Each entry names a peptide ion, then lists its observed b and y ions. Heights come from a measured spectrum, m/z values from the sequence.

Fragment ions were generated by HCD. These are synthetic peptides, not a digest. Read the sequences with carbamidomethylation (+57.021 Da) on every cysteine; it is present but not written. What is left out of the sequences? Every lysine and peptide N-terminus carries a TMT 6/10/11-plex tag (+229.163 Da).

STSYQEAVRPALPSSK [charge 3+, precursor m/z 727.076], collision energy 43
317.202	36	b1
324.200	6	y4(2+)
376.276	29	y1
418.250	20	b2
463.308	26	y2
505.282	46	b3
542.837	3	y8(2+)
550.340	20	y3
592.372	3	y9(2+)
626.330	10	b9(2+)
627.890	10	y10(2+)
647.393	100	y4
668.345	37	b4
692.411	3	y11(2+)
710.375	5	b11(2+)
756.441	2	y12(2+)
760.477	11	y5
766.917	2	b12(2+)
796.404	34	b5
831.514	3	y6
837.972	3	y13(2+)
925.446	31	b6
928.567	23	y7
932.012	2	y15(2+)
996.484	22	b7
1095.552	8	b8
1383.816	2	y11

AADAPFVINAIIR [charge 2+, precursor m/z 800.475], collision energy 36
175.119	25	y1
288.203	4	y2
301.207	25	b1
372.244	14	b2
401.287	3	y3
472.324	4	y4
487.271	100	b3
558.308	29	b4
586.367	5	y5
655.361	2	b5
699.451	5	y6
798.520	4	y7
802.430	27	b6
901.498	24	b7
945.588	3	y8
1014.582	7	b8
1042.641	37	y9
1113.678	70	y10
1128.625	5	b9
1199.662	7	b10
1228.705	12	y11
1299.742	17	y12
1312.746	3	b11
1425.830	5	b12

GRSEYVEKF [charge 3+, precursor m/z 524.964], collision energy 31
166.086	12	y1
222.150	12	b2(2+)
265.666	6	b3(2+)
330.187	57	b4(2+)
411.719	16	b5(2+)
443.293	2	b2
461.253	17	b6(2+)
523.344	79	y2
525.775	58	b7(2+)
652.387	100	y3
659.367	4	b4
704.403	5	b8(2+)
751.455	48	y4
822.431	6	b5
914.518	35	y5
921.499	5	b6
1043.561	6	y6
1050.542	13	b7
1130.593	5	y7

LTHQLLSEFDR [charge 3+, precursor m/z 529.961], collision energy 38
175.119	36	y1
290.146	2	y2
291.184	19	b3(2+)
343.254	16	b1
355.213	100	b4(2+)
411.755	13	b5(2+)
437.214	14	y3
444.302	45	b2
468.297	1	b6(2+)
566.257	8	y4
581.361	63	b3
653.289	52	y5
709.419	7	b4
766.373	46	y6
822.503	1	b5
879.457	26	y7
1007.516	5	y8

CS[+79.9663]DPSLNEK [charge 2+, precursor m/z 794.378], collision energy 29
376.276	24	y1
390.201	12	b1
505.318	6	y2
557.199	8	b2
619.361	10	y3
672.226	70	b3
732.445	4	y4
916.530	100	y6
1031.557	18	y7
1083.438	3	b7
1212.481	5	b8

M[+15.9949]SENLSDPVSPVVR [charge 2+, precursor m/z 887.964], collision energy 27
175.119	9	y1
274.187	1	y2
377.206	6	b1
464.238	1	b2
470.309	5	y4
557.341	3	y5
593.280	3	b3
707.323	2	b4
753.462	100	y7
820.407	3	b5
868.489	2	y8
907.439	1	b6
955.521	3	y9
1022.466	31	b7
1068.605	1	y10
1182.648	2	y11
1218.587	1	b9
1398.722	2	y13